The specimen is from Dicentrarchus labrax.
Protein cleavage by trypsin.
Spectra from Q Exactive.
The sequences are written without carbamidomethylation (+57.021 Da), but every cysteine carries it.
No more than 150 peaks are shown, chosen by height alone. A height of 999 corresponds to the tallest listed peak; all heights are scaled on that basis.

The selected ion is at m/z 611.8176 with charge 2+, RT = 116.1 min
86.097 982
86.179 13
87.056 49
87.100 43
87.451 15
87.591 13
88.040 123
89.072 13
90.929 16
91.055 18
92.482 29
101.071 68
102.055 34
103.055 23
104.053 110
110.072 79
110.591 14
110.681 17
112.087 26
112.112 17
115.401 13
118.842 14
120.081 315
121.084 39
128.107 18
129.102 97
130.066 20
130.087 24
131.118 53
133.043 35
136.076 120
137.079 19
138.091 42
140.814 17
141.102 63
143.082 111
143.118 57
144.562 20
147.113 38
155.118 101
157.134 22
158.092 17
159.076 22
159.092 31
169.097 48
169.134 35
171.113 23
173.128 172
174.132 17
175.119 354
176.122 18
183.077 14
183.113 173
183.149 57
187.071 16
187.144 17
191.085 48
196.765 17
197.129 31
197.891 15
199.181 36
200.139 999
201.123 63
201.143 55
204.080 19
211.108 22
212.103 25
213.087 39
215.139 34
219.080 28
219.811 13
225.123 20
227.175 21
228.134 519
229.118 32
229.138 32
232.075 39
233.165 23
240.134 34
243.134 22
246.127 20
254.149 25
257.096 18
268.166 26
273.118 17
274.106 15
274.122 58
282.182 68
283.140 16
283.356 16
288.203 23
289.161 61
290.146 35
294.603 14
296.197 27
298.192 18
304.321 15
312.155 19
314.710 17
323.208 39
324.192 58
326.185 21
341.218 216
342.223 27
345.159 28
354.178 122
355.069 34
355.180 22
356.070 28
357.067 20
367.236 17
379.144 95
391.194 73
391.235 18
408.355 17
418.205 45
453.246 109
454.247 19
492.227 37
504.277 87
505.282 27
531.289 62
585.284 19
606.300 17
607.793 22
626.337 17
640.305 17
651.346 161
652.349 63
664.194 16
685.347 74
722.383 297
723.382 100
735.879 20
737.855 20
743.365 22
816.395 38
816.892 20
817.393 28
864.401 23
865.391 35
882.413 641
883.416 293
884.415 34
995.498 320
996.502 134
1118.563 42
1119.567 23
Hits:
1) NLICAFLTDR [65%]
2) NIICAFLTDR [30%]
Mass alone cannot separate the I and L versions.
Fragment ions, assuming the first:
- 200.14: a2
- 86.10: L/I immonium
- 882.41: y7
- 228.13: b2
- 175.12: y1
- 995.50: y8
- 120.08: F immonium
- 722.38: y6
- 883.42: y7 iso1
- 341.22: b3
- 651.35: y5
- 996.50: y8 iso1
- 88.04: D immonium
- 723.38: y6 iso1
- 379.14: int CAF
- 504.28: y4
- 391.19: y3
- 652.35: y5 iso1
- 274.12: int IC
- 324.19: b3-NH3
- 201.14: a2 iso1
- 87.06: a1
- 87.10: L/I immonium iso1
- 121.08: F immonium iso1
- 323.21: b3-H2O
- 232.08: int CA
- 492.23: int ICAF
- 199.18: int LI-CO
- 133.04: C(cam) immonium
- 865.39: y7-NH3
- 290.15: y2
- 884.42: y7 iso2
- 215.14: int LT
- 229.14: b2 iso1
- 197.13: int LT-H2O
- 345.16: int ICA
- 342.22: b3 iso1
- 505.28: y4 iso1
- 112.09: R-NH3 immonium
- 864.40: y7-H2O
- 211.11: b2-NH3
- 227.18: int LI
- 246.13: int IC-CO
- 204.08: int CA-CO
- 176.12: y1 iso1
- 273.12: y2-NH3
- 158.09: y1-NH3
- 187.14: int LT-CO